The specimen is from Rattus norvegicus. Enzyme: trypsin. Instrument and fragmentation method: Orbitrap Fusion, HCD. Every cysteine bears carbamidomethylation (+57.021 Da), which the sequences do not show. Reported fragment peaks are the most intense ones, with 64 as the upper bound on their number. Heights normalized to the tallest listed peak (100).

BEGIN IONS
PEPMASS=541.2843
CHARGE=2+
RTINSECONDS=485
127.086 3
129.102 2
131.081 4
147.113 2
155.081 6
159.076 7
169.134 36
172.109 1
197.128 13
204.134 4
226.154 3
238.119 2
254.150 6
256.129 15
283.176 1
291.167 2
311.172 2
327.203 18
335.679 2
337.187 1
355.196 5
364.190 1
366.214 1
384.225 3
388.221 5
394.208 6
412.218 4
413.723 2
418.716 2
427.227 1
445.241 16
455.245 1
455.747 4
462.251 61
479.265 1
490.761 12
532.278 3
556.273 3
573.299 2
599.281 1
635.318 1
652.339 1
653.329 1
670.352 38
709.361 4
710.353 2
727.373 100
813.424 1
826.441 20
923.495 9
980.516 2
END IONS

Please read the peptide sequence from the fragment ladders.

The precursor at m/z 541.2843 with charge 2+ has a neutral mass of 1080.554 Da.

y fragments, read from the C-terminus, starting with one water and one proton (19.018):
y1 147.113: +128.095 = K
y2 204.134: +57.021 = G
y3 291.167: +87.033 = S
y4 388.221: +97.054 = P
y5 445.241: +57.020 = G
y6 573.299: +128.058 = Q
y7 670.352: +97.053 = P
y8 727.373: +57.021 = G
y9 826.441: +99.068 = V
y10 923.495: +97.054 = P
y11 980.516: +57.021 = G
Last y -> MH+ (whole peptide): 101.05 = T

Take a proton (1.007) as the start and read the b series from the N-terminus:
b2 159.076: +158.069 = maybe A + S, or G + T; order not shown
b3 256.129: +97.053 = P
b4 355.196: +99.067 = V
b5 412.218: +57.022 = G

For the matched peptide, TGPVGPQGPSGK, the calculated mass is 1080.556 Da.

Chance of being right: 99%
Explained peaks: 127.086 [int GP-CO] | 129.102 [y1-H2O] | 131.081 [a2] | 147.113 [y1] | 155.081 [int GP] | 159.076 [b2] | 169.134 [int PV-CO] | 197.128 [int PV] | 204.134 [y2] | 238.119 [b3-H2O] | 254.150 [int GPV] | 256.129 [b3] | 291.167 [y3] | 311.172 [int GPVG] | 327.203 [a4] | 335.679 [y7^2] | 337.187 [b4-H2O] | 355.196 [b4] | 364.190 [y8^2] | 384.225 [a5] | 388.221 [y4] | 394.208 [b5-H2O] | 412.218 [b5] | 413.723 [y9^2] | 427.227 [y5-H2O] | 445.241 [y5] | 462.251 [y10^2] | 490.761 [y11^2] | 532.278 [parent-H2O^2] | 556.273 [y6-NH3] | 573.299 [y6] | 652.339 [y7-H2O] | 653.329 [y7-NH3] | 670.352 [y7] | 709.361 [y8-H2O] | 710.353 [y8-NH3] | 727.373 [y8] | 826.441 [y9] | 923.495 [y10] | 980.516 [y11]